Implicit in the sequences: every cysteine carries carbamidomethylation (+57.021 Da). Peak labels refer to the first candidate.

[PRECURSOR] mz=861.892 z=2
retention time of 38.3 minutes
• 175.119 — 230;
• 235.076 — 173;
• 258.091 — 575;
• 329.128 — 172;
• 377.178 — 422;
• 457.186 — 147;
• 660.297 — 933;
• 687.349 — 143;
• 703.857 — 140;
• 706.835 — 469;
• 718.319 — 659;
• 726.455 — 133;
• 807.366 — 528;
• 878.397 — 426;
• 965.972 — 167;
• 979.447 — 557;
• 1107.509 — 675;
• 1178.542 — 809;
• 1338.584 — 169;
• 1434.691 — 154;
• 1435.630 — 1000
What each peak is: y1 +R = 175.119 | y3 +SD = 377.178 | y6 +PAD = 660.297 | y7 +F = 807.366 | y8 +A = 878.397 | y9 +T = 979.447 | y11 +GA = 1107.509 | y12 +A = 1178.542 | y13 +C = 1338.584 | y14 +P = 1435.630 | y14²⁺ = 718.319 | int PC = 258.091 | int PCA = 329.128 | int PCAGA = 457.186
Leading candidate: TSVPCAGATAFPADSDR - near certain
Theoretical neutral mass: 1721.7679 Da
Cleavages seen: 10 of 16
Taxon: Homo sapiens
Observed mass: 1721.769 Da
Order taken from the database: T1-V3, G7-A8, P12-D14, S15-D16

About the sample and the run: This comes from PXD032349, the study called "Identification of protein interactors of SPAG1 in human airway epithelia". Species sampled: Homo sapiens. The digesting enzyme was trypsin. Instrument = Q Exactive HF; fragmentation = HCD.